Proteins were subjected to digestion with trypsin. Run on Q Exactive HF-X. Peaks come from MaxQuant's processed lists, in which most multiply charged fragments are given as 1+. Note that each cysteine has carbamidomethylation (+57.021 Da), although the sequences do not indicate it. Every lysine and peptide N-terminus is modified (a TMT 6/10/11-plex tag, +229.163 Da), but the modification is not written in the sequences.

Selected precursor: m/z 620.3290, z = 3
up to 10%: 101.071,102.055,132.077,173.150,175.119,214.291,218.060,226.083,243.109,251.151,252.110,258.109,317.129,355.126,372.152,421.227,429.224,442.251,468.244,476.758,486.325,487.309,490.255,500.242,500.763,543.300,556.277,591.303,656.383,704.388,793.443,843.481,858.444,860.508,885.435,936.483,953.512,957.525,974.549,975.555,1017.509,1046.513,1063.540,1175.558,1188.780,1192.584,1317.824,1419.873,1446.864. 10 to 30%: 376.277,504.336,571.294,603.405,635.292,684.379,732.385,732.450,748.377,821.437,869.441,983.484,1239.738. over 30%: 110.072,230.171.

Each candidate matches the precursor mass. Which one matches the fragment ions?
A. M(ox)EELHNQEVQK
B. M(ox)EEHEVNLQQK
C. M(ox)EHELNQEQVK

Answer: A

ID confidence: high
Ions assigned: {"376.277": "y1", "504.336": "y2", "603.405": "y3", "732.450": "y4", "860.508": "y5", "974.549": "y6", "635.292": "b3", "748.377": "b4", "885.435": "b5", "500.242": "b6++", "486.325": "y2-H2O", "487.309": "y2-NH3", "843.481": "y5-NH3", "957.525": "y6-NH3", "442.251": "b2-CH4SO", "571.294": "b3-CH4SO", "684.379": "b4-CH4SO", "821.437": "b5-CH4SO", "1063.540": "b7-CH4SO", "1192.584": "b8-CH4SO", "372.152": "int NQE", "101.071": "immonium Q", "102.055": "immonium E", "110.072": "immonium H", "230.171": "tag ion"}